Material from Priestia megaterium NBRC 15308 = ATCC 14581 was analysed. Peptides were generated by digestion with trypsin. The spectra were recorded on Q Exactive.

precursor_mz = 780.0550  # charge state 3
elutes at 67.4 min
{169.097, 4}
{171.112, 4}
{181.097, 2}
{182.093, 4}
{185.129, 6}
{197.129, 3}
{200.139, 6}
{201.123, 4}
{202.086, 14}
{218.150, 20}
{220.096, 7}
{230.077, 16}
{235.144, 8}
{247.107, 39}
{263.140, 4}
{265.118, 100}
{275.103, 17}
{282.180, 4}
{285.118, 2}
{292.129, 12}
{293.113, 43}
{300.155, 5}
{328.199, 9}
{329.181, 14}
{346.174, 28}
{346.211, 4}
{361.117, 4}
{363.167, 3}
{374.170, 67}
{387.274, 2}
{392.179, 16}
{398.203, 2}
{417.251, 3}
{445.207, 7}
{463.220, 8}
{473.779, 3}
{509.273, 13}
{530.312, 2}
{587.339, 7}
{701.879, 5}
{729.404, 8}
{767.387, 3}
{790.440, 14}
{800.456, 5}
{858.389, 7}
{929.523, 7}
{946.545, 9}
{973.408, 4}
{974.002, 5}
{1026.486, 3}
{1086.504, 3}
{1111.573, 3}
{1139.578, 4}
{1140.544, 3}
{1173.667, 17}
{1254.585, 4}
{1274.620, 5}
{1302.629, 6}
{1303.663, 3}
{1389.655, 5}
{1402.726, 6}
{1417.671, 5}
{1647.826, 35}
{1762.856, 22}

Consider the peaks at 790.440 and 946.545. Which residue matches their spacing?
Gap of 156.105 observed, consistent with residue mass 156.101 for arginine (R).

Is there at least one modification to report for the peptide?
No.

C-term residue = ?
The residue is lysine (K).

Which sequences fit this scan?
1. EYVAIDGGMNDNIRPALYQAK | 99%

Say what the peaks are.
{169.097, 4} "internal PA"
{171.112, 4} "internal VA"
{181.097, 2} "?"
{182.093, 4} "?"
{185.129, 6} "internal AI"
{197.129, 3} "?"
{200.139, 6} "y2-H2O"
{201.123, 4} "y2-NH3"
{202.086, 14} "?"
{218.150, 20} "y2"
{220.096, 7} "?"
{230.077, 16} "internal ND"
{235.144, 8} "internal YV-CO"
{247.107, 39} "?"
{263.140, 4} "internal YV"
{265.118, 100} "a2"
{275.103, 17} "b2-H2O"
{282.180, 4} "internal PAL"
{285.118, 2} "?"
{292.129, 12} "internal YQ"
{293.113, 43} "b2"
{300.155, 5} "internal AID"
{328.199, 9} "y3-H2O"
{329.181, 14} "y3-NH3"
{346.174, 28} "?"
{346.211, 4} "y3"
{361.117, 4} "internal MND"
{363.167, 3} "internal YQA"
{374.170, 67} "b3-H2O"
{387.274, 2} "?"
{392.179, 16} "b3"
{398.203, 2} "?"
{417.251, 3} "?"
{445.207, 7} "b4-H2O"
{463.220, 8} "b4"
{473.779, 3} "y8++"
{509.273, 13} "y4"
{530.312, 2} "y9++"
{587.339, 7} "y10++"
{701.879, 5} "y12++"
{729.404, 8} "?"
{767.387, 3} "y13++"
{790.440, 14} "y7"
{800.456, 5} "?"
{858.389, 7} "?"
{929.523, 7} "y8-NH3"
{946.545, 9} "y8"
{973.408, 4} "?"
{974.002, 5} "y18++"
{1026.486, 3} "?"
{1086.504, 3} "?"
{1111.573, 3} "?"
{1139.578, 4} "?"
{1140.544, 3} "?"
{1173.667, 17} "y10"
{1254.585, 4} "?"
{1274.620, 5} "?"
{1302.629, 6} "?"
{1303.663, 3} "?"
{1389.655, 5} "?"
{1402.726, 6} "y12"
{1417.671, 5} "?"
{1647.826, 35} "y15"
{1762.856, 22} "y16"

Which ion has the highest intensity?
m/z 265.118 represents a2, namely the first 2 residues (EY), charge 1+, minus CO.

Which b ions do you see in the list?
b2, b3 and b4.

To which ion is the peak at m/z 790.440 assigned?
The peak at m/z 790.440 is assigned to y7, which represents the last 7 residues (PALYQAK), charge 1+.